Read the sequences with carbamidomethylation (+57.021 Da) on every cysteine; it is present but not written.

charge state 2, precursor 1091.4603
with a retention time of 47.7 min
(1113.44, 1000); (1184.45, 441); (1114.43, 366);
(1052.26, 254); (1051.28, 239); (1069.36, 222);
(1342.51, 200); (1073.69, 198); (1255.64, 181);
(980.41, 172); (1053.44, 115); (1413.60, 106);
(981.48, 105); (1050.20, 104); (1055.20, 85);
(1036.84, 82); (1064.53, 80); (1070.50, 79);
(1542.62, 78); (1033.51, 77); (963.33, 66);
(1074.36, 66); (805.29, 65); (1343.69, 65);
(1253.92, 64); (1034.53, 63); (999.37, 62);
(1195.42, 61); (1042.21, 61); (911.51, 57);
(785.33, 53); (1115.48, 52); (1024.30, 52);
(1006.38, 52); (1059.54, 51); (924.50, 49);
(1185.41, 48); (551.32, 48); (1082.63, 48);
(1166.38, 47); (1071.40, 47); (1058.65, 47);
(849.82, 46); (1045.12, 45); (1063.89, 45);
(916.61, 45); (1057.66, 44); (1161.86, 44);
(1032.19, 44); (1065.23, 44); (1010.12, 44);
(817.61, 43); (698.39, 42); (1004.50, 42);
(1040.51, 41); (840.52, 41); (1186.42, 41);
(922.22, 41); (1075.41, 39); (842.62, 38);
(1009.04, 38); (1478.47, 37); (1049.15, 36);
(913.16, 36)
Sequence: YGGNTFEASAAPSGSSFSECR
Certainty: secure
Alternative assignments: nothing close
Mods: only the fixed ones
Chemical formula: C91H132N26O35S
Monoisotopic mass: 2180.9069 Da
Precursor error: -0.4 ppm
Explained intensity: 55%
Bonds covered: 8 of 20
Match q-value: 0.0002
Neutral mass: 2180.906 Da
Fragment matches: 551.32 is y4, 785.33 is y6, 1113.44 is y10, 1184.45 is y11, 1255.64 is y12, 1342.51 is y13, 1413.60 is y14, 1542.62 is y15, 1069.36 is b11, 999.37 is y9-NH3, 980.41 is b10-H2O, 1051.28 is b11-H2O, 981.48 is b10-H2O iso1, 1070.50 is b11 iso1, 1114.43 is y10 iso1, 1185.41 is y11 iso1, 1343.69 is y13 iso1

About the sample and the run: Protease: trypsin. Note that fragmentation was by CID. Fragments were measured at unit resolution, so match them within 0.5 m/z.